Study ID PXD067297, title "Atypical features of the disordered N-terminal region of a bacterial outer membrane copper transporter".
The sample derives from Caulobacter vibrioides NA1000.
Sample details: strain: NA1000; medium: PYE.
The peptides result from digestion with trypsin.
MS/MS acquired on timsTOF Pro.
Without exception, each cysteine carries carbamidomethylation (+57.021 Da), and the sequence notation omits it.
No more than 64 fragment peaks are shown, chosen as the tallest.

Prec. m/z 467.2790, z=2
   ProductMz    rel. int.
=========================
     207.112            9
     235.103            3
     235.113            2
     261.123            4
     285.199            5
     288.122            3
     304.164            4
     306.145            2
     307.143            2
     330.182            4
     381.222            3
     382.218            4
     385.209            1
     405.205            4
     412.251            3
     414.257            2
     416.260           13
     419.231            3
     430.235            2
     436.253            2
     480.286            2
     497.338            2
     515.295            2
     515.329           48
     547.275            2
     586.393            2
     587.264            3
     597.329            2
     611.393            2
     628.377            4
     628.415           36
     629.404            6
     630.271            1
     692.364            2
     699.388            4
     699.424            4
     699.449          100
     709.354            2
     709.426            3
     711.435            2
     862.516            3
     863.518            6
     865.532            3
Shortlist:
- AYAIVQLR (99%)
Calculated monoisotopic mass: 932.5444 Da; Matched intensity: 68%; Protein: Methylenetetrahydrofolate--tRNA-(uracil-5-)-methyltransferase TrmFO (trmFO, Q9A566); Protein positions: 283-290; Taxon: Caulobacter vibrioides; Order taken from the database: Q6-R8
What each peak is: a2 207.112, b3 306.145, y3 416.260, b4 419.231, y4 515.329, y5-17 611.393, y5 628.415, y6 699.449, y7 862.516